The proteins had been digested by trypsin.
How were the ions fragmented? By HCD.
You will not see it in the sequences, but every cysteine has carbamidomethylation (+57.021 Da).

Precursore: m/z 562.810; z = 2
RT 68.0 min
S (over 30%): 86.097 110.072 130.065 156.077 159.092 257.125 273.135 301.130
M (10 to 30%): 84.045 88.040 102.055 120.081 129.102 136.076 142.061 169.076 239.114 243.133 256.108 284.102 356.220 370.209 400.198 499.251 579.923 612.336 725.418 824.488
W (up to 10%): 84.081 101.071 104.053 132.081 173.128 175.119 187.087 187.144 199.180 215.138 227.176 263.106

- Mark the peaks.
  156.077: y1, 257.125: y2, 370.209: y3, 499.251: y4, 612.336: y5, 725.418: y6, 824.488: y7, 301.130: b2, 400.198: b3, 239.114: y2-18, 284.102: b2-17, 273.135: a2, 187.144: internal LT-28, 199.180: internal LL-28, 215.138: internal LT, 227.176: internal LL, 243.133: internal LE, 356.220: internal LLE, 84.045: imm(E-18), 86.097: imm(L/I), 102.055: imm(E), 110.072: imm(H), 159.092: imm(W)

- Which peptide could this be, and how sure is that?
  1) NWVLLELTH - 99%

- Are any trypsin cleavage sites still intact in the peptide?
  No.

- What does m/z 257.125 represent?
  It is y2 at m/z 257.125: the last 2 residues (TH), charge 1+.